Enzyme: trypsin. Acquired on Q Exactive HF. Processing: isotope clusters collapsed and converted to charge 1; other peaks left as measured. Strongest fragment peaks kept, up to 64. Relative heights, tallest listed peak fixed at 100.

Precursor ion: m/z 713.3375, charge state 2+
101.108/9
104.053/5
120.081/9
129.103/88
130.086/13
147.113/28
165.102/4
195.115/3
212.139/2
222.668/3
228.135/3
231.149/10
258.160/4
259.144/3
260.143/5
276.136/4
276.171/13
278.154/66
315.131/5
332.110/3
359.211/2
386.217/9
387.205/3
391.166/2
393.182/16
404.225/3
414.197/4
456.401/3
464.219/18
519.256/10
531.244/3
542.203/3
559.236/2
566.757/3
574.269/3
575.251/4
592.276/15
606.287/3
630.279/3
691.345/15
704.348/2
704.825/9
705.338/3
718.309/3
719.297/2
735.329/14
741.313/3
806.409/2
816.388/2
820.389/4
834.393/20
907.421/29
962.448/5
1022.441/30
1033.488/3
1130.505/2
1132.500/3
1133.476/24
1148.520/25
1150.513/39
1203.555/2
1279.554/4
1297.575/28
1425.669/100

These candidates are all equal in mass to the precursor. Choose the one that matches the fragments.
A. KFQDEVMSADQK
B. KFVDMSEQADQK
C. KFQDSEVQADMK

Option C: KFQDSEVQADMK. Counting the matched b and y ions gives 9 for A, 5 for B and 21 for C.

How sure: 0.99
Ions assigned: 147.113 y1; 278.154 y2; 393.182 y3; 464.219 y4; 592.276 y5; 691.345 y6; 820.389 y7; 907.421 y8; 1022.441 y9; 1150.513 y10; 1297.575 y11; 276.171 b2; 404.225 b3; 519.256 b4; 606.287 b5; 735.329 b6; 834.393 b7; 962.448 b8; 1033.488 b9; 1148.520 b10; 1279.554 b11; 129.103 y1-H2O; 130.086 y1-NH3; 260.143 y2-H2O; 574.269 y5-H2O; 575.251 y5-NH3; 1132.500 y10-H2O; 1133.476 y10-NH3; 566.757 y10-H2O²⁺; 258.160 b2-H2O; 259.144 b2-NH3; 386.217 b3-H2O; 387.205 b3-NH3; 718.309 b6-NH3; 816.388 b7-H2O; 1130.505 b10-H2O; 101.108 a1; 806.409 a7; 704.825 precursor-NH3²⁺; 1425.669 precursor; 228.135 internal VQ; 276.136 internal FQ; 315.131 internal QAD; 332.110 internal DSE; 414.197 internal VQAD; 104.053 imm. M; 120.081 imm. F